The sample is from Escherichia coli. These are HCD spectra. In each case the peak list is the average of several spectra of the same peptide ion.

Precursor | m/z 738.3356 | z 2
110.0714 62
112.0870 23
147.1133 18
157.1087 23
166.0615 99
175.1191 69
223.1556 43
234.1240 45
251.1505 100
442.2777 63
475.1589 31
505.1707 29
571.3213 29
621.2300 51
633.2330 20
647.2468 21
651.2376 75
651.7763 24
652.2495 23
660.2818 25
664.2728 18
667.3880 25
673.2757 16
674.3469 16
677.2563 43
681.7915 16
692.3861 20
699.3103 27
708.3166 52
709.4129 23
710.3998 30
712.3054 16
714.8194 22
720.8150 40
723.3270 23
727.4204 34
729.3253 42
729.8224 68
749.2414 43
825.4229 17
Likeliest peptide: IHSEEDERPIGR with a potassium ion in place of a proton (+37.956 Da); the site is not settled, very high
Peak annotations:
110.0714 62 immonium H
112.0870 23 immonium R-NH3
147.1133 18 n/a
157.1087 23 y1-H2O
166.0615 99 n/a
175.1191 69 y1
223.1556 43 a2
234.1240 45 n/a
251.1505 100 b2
442.2777 63 y4
475.1589 31 n/a
505.1707 29 n/a
571.3213 29 n/a
621.2300 51 n/a
633.2330 20 n/a
647.2468 21 n/a
651.2376 75 n/a
651.7763 24 n/a
652.2495 23 n/a
660.2818 25 n/a
664.2728 18 n/a
667.3880 25 n/a
673.2757 16 y11-NH3++
674.3469 16 n/a
677.2563 43 n/a
681.7915 16 y11++
692.3861 20 n/a
699.3103 27 n/a
708.3166 52 n/a
709.4129 23 y6-H2O
710.3998 30 y6-NH3
712.3054 16 n/a
714.8194 22 n/a
720.8150 40 n/a
723.3270 23 n/a
727.4204 34 y6
729.3253 42 precursor-H2O++
729.8224 68 precursor-NH3++
749.2414 43 b6
825.4229 17 y7-NH3